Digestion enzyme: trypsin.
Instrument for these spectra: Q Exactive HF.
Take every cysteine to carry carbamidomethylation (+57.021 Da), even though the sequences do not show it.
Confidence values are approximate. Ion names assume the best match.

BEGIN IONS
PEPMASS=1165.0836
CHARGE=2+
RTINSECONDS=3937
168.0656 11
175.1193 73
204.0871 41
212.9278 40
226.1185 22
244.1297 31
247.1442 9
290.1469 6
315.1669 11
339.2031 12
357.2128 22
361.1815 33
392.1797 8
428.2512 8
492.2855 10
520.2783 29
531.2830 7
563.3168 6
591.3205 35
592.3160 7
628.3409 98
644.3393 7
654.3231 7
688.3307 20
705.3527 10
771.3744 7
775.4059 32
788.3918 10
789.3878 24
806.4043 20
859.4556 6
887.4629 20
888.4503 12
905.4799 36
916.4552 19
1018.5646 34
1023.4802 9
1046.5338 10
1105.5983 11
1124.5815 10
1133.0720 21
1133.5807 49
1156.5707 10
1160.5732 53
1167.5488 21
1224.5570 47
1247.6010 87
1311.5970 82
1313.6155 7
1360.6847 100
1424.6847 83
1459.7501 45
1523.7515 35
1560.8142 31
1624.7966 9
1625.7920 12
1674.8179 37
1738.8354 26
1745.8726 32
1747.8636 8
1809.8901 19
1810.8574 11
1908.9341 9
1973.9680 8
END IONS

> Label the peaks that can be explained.
175.12 (y1+) | 290.15 (y2+) | 361.18 (y3+) | 531.28 (y5+) | 628.34 (y6+) | 775.41 (y7+) | 1023.48 (y9+) | 1167.55 (y11+) | 1224.56 (y12+) | 1311.60 (y13+) | 1424.68 (y14+) | 1523.75 (y15+) | 1624.80 (y16+) | 1738.84 (y17+) | 1809.89 (y18+) | 244.13 (b2+) | 357.21 (b3+) | 520.28 (b4+) | 591.32 (b5+) | 705.35 (b6+) | 806.40 (b7+) | 905.48 (b8+) | 1018.56 (b9+) | 1105.60 (b10+) | 1160.57 (y12-CH4SO+) | 1247.60 (y13-CH4SO+) | 1360.68 (y14-CH4SO+) | 1459.75 (y15-CH4SO+) | 1745.87 (y18-CH4SO+) | 1908.93 (y19-CH4SO+) | 226.12 (b2-H2O+) | 339.20 (b3-H2O+) | 688.33 (b6-NH3+) | 788.39 (b7-H2O+) | 789.39 (b7-NH3+) | 887.46 (b8-H2O+) | 888.45 (b8-NH3+) | 492.29 (a4+) | 563.32 (a5+) | 1133.07 (prec-CH4SO++) | 1156.57 (prec-NH3++) | 315.17 (internal NTV) | 392.18 (internal DLY) | 428.25 (internal NTVL) | 1133.58 (prec-CH4SO++ isotope) | 1625.79 (y16+ isotope)

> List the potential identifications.
KDLYANTVLSGGSTM[Oxidation]FPGIADR
Reliability: 0.99

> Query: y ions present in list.
y1, y2, y3, y5, y6, y7, y9, y11, y12, y13, y14, y15, y16, y17 and y18.

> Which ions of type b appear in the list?
b2, b3, b4, b5, b6, b7, b8, b9 and b10.

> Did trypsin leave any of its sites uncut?
missed=1; after K1.